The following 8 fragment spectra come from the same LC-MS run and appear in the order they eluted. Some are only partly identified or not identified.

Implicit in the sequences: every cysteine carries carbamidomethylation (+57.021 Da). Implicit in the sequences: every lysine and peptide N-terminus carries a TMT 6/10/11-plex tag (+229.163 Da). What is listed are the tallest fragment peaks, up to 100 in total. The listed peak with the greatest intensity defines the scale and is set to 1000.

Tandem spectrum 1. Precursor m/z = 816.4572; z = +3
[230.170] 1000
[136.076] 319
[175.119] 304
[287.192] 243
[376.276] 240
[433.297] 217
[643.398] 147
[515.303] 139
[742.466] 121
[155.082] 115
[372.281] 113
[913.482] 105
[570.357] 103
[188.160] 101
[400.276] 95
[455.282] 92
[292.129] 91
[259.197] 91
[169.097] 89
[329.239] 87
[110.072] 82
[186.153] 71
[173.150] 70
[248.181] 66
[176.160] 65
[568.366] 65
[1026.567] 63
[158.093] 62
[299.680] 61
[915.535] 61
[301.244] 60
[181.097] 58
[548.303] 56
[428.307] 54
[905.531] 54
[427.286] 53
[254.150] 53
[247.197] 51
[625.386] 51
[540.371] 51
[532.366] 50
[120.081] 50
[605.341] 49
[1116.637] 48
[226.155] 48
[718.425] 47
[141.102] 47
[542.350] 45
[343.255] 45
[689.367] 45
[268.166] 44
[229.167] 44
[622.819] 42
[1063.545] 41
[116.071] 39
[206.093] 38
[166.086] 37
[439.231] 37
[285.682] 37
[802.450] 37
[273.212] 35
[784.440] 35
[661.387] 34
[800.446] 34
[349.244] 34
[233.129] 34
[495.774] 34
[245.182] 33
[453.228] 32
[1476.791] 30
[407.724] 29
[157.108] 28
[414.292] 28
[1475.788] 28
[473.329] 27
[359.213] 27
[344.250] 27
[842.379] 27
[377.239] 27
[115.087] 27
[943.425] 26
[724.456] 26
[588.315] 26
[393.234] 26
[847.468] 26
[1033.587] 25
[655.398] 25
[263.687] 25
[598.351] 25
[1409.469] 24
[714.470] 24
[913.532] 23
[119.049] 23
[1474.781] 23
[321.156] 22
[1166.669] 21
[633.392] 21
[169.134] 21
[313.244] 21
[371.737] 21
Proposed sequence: VVNTVYQVM[Oxidation]PGVLTEHGK selected as M+2 (moderate); VVNTVYQ[Deamidated]VM[Oxidation]PGVLTEHGK selected as M+1 (very weak)
A deamidated peptide is hard to tell from a heavier isotope of the unmodified one.
Organism: Emiliania huxleyi | Precursor neutral mass: 2446.350 Da (M+2 peak)
Fragment matches for the leading candidate: {"110.072": "H immonium", "136.076": "Y immonium", "230.170": "intact tag", "254.150": "internal PGV", "285.682": "y3(2+)", "301.244": "a1", "329.239": "b1", "376.276": "y1", "428.307": "b2", "433.297": "y2", "542.350": "b3", "570.357": "y3", "625.386": "b4-H2O", "643.398": "b4", "714.470": "a5", "724.456": "b5-H2O", "742.466": "b5", "800.446": "y5", "905.531": "b6", "913.532": "y6", "1033.587": "b7", "1166.669": "y9"}

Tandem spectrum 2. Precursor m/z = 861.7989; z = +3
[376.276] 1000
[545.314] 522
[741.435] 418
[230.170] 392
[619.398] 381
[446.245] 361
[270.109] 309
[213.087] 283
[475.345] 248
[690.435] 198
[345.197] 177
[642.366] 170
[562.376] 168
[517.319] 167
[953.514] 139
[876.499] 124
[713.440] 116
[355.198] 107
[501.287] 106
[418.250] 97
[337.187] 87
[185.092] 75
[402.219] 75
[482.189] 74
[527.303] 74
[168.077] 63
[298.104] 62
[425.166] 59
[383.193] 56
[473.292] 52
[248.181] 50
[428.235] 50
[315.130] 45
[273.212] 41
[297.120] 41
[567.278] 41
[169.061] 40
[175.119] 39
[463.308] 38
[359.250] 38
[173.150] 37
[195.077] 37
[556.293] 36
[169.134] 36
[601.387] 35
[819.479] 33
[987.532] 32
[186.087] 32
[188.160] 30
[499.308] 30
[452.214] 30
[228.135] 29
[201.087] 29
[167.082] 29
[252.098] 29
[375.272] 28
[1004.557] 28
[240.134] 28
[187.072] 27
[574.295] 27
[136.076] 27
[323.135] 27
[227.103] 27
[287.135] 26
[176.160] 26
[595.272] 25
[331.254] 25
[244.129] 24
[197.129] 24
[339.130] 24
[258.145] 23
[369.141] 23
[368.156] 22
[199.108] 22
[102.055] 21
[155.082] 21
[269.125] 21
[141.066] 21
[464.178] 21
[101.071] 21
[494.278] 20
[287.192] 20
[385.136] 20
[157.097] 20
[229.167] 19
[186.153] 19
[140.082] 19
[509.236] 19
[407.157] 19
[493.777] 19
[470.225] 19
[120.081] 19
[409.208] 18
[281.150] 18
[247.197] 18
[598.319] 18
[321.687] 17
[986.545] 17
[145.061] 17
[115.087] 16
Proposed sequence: DTVPVPDPDGLSGVQGEAGSVK selected as M+1 (very strong)
Formula: C106[13C]8H186N26[15N]2O39 | Precursor neutral mass: 2582.375 Da (M+1 peak)
Fragment matches: {"101.071": "Q immonium", "102.055": "E immonium", "145.061": "internal SG", "157.097": "internal GV", "169.061": "internal GE-H2O", "169.134": "internal VP-CO", "185.092": "internal PD-CO", "186.087": "internal QG", "187.072": "internal GE", "197.129": "internal VP", "201.087": "internal EA", "213.087": "internal PD", "228.135": "internal VQ", "230.170": "intact tag", "240.134": "internal GLS-H2O", "244.129": "internal SGV", "258.145": "internal GLS", "270.109": "internal PDG", "297.120": "internal QGE-H2O", "315.130": "internal QGE", "345.197": "b1", "359.250": "y1-NH3", "376.276": "y1", "383.193": "internal PDGL", "385.136": "internal DPDG", "409.208": "internal PVPD", "418.250": "a2", "425.166": "internal PDPD", "428.235": "b2-H2O", "446.245": "b2", "470.225": "internal PDGLS", "475.345": "y2", "482.189": "internal PDPDG", "493.777": "y8-H2O(2+)", "494.278": "y8-H2O(2+) M+1", "517.319": "a3", "527.303": "b3-H2O", "545.314": "b3", "562.376": "y3", "595.272": "internal PDPDGL", "601.387": "y4-H2O", "619.398": "y4", "642.366": "b4", "690.435": "y5", "713.440": "a5", "741.435": "b5", "819.479": "y6", "876.499": "y7", "953.514": "b7", "986.545": "y8-H2O", "987.532": "y8-NH3", "1004.557": "y8"}

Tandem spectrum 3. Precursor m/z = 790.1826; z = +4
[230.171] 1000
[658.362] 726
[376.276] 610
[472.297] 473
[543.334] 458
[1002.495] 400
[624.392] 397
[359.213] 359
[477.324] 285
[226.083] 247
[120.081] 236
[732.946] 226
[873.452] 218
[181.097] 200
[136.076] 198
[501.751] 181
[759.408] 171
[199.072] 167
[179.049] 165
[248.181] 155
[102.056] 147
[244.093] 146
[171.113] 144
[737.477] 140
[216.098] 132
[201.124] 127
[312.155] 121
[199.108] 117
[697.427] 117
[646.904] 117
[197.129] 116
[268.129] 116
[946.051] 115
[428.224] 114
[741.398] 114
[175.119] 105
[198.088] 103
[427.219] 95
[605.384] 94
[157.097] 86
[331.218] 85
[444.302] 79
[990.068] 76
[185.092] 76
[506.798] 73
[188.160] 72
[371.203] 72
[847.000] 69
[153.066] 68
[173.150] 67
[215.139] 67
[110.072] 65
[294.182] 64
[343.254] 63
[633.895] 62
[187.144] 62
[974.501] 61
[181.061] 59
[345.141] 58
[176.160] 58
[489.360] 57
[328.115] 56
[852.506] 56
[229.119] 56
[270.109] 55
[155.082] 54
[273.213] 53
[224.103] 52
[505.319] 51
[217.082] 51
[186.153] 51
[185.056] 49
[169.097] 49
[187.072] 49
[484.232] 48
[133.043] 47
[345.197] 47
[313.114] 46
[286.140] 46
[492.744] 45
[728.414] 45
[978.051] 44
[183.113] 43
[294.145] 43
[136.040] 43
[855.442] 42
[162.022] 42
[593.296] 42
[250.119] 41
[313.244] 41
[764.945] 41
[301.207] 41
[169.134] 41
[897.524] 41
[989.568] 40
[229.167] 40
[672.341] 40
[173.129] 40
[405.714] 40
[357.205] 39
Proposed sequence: EIADTNEISPTLDATM[Oxidation]KDIFTK selected as M+1 (very strong)
Formula: C130[13C]12H233N28[15N]3O46S | Precursor neutral mass: 3156.701 Da (M+1 peak)
Fragment matches: {"102.056": "E immonium", "120.081": "F immonium", "157.097": "internal SP-CO", "171.113": "internal PT-CO", "173.129": "internal IS-CO", "181.097": "internal PT-H2O", "183.113": "internal IS-H2O", "185.092": "internal SP", "187.072": "internal AD", "187.144": "internal TL-CO", "197.129": "internal TL-H2O", "198.088": "internal TN-H2O", "199.072": "internal DT-H2O", "199.108": "internal PT", "201.124": "internal IS", "215.139": "internal TL", "216.098": "internal TN", "217.082": "internal DT", "226.083": "internal NE-H2O", "229.119": "internal LD", "230.171": "intact tag", "244.093": "internal NE", "268.129": "internal SPT-H2O", "286.140": "internal SPT", "331.218": "a1", "345.141": "internal TNE", "359.213": "b1", "376.276": "y1", "427.219": "internal EISP", "444.302": "a2", "472.297": "b2", "477.324": "y2", "543.334": "b3", "605.384": "y6(2+)", "624.392": "y3", "658.362": "b4", "732.946": "y9-CH4SO(2+)", "737.477": "y4", "741.398": "b5-H2O", "759.408": "b5", "764.945": "y9(2+)", "852.506": "y5", "855.442": "b6-H2O", "873.452": "b6", "946.051": "y13-CH4SO(2+)", "974.501": "a7", "978.051": "y13(2+)", "1002.495": "b7"}

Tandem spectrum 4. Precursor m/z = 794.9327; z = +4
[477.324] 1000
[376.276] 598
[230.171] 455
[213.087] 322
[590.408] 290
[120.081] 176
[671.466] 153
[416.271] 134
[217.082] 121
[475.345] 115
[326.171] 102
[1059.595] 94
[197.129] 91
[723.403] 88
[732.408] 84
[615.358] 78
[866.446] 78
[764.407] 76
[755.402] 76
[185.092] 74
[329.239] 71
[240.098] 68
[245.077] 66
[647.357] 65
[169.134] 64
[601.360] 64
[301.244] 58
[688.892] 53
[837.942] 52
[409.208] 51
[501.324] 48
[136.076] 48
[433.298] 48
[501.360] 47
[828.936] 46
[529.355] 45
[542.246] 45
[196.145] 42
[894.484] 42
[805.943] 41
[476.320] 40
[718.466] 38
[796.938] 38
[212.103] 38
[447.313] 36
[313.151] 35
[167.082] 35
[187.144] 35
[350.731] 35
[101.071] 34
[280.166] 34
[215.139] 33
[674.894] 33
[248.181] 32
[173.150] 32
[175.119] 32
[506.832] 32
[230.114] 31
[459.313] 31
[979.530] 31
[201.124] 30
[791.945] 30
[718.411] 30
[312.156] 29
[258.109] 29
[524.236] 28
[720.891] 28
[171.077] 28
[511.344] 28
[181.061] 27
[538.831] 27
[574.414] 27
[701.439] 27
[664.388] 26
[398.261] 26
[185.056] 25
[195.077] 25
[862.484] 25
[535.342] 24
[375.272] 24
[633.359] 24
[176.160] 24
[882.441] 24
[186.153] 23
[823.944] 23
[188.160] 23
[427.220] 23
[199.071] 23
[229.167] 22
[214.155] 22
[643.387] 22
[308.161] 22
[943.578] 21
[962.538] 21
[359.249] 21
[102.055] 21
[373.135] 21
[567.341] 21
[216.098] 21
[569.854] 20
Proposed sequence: M[Oxidation]KLTQGCFSFLPDLTDEQITK selected as M+1 (very strong)
Formula: C133[13C]12H234N29[15N]3O42S2 | Organism: Emiliania huxleyi | Precursor neutral mass: 3175.702 Da (M+1 peak)
Fragment matches: {"101.071": "Q immonium", "102.055": "E immonium", "120.081": "F immonium", "230.171": "intact tag", "326.171": "internal LPD", "350.731": "y4-H2O(2+)", "359.249": "y1-NH3", "373.135": "internal DEQ", "376.276": "y1", "427.220": "internal PDLT", "459.313": "y2-H2O", "477.324": "y2", "538.831": "b5(2+)", "542.246": "internal PDLTD", "567.341": "b6(2+)", "590.408": "y3", "647.357": "b7(2+)", "701.439": "y4-NH3", "718.466": "y4", "720.891": "b8(2+)", "755.402": "b9-H2O(2+)", "764.407": "b9(2+)", "828.936": "b10-H2O(2+)", "837.942": "b10(2+)", "894.484": "b11(2+)", "962.538": "y6"}

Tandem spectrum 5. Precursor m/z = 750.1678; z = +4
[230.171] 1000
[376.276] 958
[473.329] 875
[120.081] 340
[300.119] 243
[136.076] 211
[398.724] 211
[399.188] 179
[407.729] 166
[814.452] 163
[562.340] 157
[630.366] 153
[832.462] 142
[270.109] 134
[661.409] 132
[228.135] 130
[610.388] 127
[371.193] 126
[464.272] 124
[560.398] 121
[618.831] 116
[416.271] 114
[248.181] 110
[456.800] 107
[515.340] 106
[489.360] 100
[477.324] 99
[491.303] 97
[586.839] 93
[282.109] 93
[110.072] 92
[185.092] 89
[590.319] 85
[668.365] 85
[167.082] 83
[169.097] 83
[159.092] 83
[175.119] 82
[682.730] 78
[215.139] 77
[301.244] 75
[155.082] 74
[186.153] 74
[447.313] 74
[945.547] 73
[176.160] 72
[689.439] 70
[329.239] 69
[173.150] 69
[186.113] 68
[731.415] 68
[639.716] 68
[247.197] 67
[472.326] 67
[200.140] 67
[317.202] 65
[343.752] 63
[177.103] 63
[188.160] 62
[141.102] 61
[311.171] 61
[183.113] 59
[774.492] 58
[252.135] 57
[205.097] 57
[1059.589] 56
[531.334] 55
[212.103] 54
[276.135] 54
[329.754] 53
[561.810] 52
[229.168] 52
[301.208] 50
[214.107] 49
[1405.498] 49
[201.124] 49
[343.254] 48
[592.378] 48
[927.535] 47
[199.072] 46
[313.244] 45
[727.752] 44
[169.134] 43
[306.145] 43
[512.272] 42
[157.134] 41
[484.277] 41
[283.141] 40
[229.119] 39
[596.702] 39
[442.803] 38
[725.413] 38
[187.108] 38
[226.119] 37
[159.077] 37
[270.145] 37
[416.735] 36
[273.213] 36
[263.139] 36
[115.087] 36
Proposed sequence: SVVDTTINLTGFALVGGPATQDHPK selected as M+1 (very strong)
Formula: C128[13C]8H220N32[15N]2O41 | Precursor neutral mass: 2996.642 Da (M+1 peak)
Fragment matches: {"110.072": "H immonium", "120.081": "F immonium", "212.103": "internal GGP", "226.119": "internal GPA", "230.171": "intact tag", "252.135": "internal PAT-H2O", "270.145": "internal PAT", "276.135": "internal GFA", "283.141": "internal GGPA", "306.145": "internal TGF", "311.171": "internal VGGP", "317.202": "b1", "376.276": "y1", "416.271": "b2", "473.329": "y2", "515.340": "b3", "561.810": "y8(2+)", "590.319": "y9(2+)", "592.378": "y3-H2O", "610.388": "y3", "618.831": "y10(2+)", "630.366": "b4", "668.365": "y11(2+)", "725.413": "y4", "731.415": "b5", "814.452": "b6-H2O", "832.462": "b6", "927.535": "b7-H2O", "945.547": "b7", "1059.589": "b8"}

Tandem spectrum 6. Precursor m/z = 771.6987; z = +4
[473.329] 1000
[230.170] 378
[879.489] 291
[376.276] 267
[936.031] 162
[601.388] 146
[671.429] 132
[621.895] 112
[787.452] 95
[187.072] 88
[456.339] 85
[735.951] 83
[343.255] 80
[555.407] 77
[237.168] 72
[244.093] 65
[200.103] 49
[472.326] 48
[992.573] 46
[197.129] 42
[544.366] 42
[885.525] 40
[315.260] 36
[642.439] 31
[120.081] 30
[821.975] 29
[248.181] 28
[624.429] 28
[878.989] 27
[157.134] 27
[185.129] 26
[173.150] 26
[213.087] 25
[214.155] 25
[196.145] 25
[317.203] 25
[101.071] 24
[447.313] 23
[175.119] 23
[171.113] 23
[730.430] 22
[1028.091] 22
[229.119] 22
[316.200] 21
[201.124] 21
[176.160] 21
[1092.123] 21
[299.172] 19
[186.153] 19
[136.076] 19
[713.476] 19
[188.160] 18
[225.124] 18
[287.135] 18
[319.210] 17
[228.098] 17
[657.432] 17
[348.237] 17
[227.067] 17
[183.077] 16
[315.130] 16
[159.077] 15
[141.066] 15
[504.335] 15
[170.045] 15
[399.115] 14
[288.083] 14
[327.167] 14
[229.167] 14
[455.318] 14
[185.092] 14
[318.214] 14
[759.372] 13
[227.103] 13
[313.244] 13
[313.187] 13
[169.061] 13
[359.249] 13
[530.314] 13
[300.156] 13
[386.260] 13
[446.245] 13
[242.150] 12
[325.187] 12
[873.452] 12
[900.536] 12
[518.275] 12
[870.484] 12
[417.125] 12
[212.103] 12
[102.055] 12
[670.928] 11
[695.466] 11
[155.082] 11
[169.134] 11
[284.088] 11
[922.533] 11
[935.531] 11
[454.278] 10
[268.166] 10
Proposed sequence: LLVSAGDKVEGDDLLAQIGEGAPK selected as M+1 (very strong)
Formula: C128[13C]12H235N30[15N]3O43 | Precursor neutral mass: 3082.766 Da (M+1 peak)
Fragment matches: {"101.071": "Q immonium", "102.055": "E immonium", "141.066": "internal SA-H2O", "157.134": "internal LA-CO", "159.077": "internal SA", "169.061": "internal EG-H2O", "171.113": "internal IG", "185.129": "internal LA", "187.072": "internal EG", "200.103": "internal AQ", "201.124": "internal VE-CO", "214.155": "internal QI-CO", "229.119": "internal VE", "230.170": "intact tag", "237.168": "y2(2+)", "242.150": "internal QI", "244.093": "internal AGD", "288.083": "internal GDD", "299.172": "internal QIG", "300.156": "internal IGE", "313.187": "internal LAQ", "315.130": "internal GEGA", "315.260": "a1", "343.255": "b1", "359.249": "y1-NH3", "376.276": "y1", "417.125": "internal EGDD", "455.318": "y2-H2O", "456.339": "b2", "473.329": "y2", "530.314": "internal GDK", "544.366": "y3", "555.407": "b3", "601.388": "y4", "621.895": "b8(2+)", "624.429": "b4-H2O", "642.439": "b4", "671.429": "b9(2+)", "695.466": "b5-H2O", "713.476": "b5", "730.430": "y5", "735.951": "b10(2+)", "787.452": "y6", "821.975": "b12(2+)", "870.484": "b13-H2O(2+)", "879.489": "b13(2+)", "885.525": "b7", "900.536": "y7", "936.031": "b14(2+)", "992.573": "b15(2+)", "1028.091": "b16(2+)", "1092.123": "b17(2+)"}

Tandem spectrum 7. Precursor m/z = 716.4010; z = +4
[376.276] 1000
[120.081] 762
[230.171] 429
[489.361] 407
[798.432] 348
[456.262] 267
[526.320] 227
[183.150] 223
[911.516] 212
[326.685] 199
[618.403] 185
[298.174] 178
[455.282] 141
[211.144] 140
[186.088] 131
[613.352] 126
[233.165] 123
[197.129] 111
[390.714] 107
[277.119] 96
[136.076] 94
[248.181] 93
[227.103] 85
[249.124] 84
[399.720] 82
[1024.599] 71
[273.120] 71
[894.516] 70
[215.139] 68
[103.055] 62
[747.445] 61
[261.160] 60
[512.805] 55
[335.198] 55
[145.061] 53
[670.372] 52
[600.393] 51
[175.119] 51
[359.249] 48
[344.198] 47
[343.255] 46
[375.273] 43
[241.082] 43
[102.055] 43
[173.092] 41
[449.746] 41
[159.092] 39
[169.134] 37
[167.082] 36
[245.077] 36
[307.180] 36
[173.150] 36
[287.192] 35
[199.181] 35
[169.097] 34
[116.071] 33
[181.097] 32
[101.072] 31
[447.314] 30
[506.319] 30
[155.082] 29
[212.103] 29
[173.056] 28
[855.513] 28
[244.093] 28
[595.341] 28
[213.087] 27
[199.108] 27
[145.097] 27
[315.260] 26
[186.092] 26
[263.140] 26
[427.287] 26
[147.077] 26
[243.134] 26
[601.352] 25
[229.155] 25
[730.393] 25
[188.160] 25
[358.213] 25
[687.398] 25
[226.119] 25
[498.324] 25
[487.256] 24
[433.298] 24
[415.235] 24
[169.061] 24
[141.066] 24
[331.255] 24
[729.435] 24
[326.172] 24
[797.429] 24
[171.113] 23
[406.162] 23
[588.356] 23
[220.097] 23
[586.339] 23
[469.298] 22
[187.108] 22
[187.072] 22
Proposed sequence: GPAASGQLIFLTAGDEPLFEEIK selected as M+1 (very strong)
Formula: C126[13C]8H211N27[15N]2O39 | Precursor neutral mass: 2861.575 Da (M+1 peak)
Fragment matches: {"101.072": "Q immonium", "102.055": "E immonium", "120.081": "F immonium", "145.061": "internal SG", "145.097": "internal TA-CO", "155.082": "internal TA-H2O", "169.097": "internal PA", "173.056": "internal GD", "173.092": "internal TA", "183.150": "internal PL-CO", "186.088": "internal GQ", "197.129": "internal LT-H2O", "199.108": "internal EP-CO", "211.144": "internal PL", "215.139": "internal LT", "227.103": "internal EP", "230.171": "intact tag", "233.165": "internal IF-CO", "243.134": "internal EI", "244.093": "internal AGD", "245.077": "internal DE", "249.124": "internal FE-CO", "261.160": "internal IF", "273.120": "internal SGQ", "277.119": "internal FE", "287.192": "b1", "358.213": "internal PLF", "359.249": "y1-NH3", "376.276": "y1", "406.162": "internal FEE", "427.287": "a3", "455.282": "b3", "487.256": "internal EPLF", "489.361": "y2", "498.324": "a4", "526.320": "b4", "595.341": "b5-H2O", "600.393": "y3-H2O", "613.352": "b5", "618.403": "y3", "670.372": "b6", "729.435": "y4-H2O", "747.445": "y4", "798.432": "b7", "894.516": "y5", "911.516": "b8", "1024.599": "b9"}

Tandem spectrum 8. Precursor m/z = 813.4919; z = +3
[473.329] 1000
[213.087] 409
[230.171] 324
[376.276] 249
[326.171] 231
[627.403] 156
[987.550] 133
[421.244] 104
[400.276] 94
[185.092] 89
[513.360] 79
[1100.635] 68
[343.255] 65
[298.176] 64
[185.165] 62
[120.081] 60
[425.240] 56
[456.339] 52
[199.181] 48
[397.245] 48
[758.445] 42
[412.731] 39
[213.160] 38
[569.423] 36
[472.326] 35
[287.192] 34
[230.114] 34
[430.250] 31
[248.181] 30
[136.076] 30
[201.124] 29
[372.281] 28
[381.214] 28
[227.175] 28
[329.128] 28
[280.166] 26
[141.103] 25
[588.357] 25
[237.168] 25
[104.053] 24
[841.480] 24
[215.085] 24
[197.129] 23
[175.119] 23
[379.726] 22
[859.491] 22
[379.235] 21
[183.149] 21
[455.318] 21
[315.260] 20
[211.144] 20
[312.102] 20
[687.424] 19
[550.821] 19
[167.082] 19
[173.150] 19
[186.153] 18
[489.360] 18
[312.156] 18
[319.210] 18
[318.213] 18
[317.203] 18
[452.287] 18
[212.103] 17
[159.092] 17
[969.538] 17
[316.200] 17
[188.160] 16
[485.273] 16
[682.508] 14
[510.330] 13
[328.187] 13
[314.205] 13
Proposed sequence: GLINMTQIPDIVILVDPK selected as M+1 (very strong)
Formula: C106[13C]8H195N23[15N]2O30S | Organism: Emiliania huxleyi | Precursor neutral mass: 2437.454 Da (M+1 peak)
Fragment matches: {"104.053": "M immonium", "183.149": "internal IP-CO", "185.092": "internal PD-CO", "185.165": "internal IV-CO", "199.181": "internal LI-CO", "211.144": "internal IP", "212.103": "internal TQ-H2O", "213.087": "internal PD", "213.160": "internal IV", "227.175": "internal LI", "230.114": "internal TQ", "230.171": "intact tag", "237.168": "y2(2+)", "287.192": "b1", "312.156": "internal VDP", "326.171": "internal IPD", "328.187": "internal DIV", "372.281": "a2", "376.276": "y1", "400.276": "b2", "425.240": "internal PDIV", "455.318": "y2-H2O", "473.329": "y2", "513.360": "b3", "588.357": "y3", "627.403": "b4", "687.424": "y4", "758.445": "b5", "841.480": "b6-H2O", "859.491": "b6", "969.538": "b7-H2O", "987.550": "b7", "1100.635": "b8"}

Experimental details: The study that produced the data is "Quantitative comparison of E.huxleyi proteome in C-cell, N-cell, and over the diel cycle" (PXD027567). Species of origin: Emiliania huxleyi. The protease used was trypsin. Instrument: Q Exactive HF (fragmentation by HCD).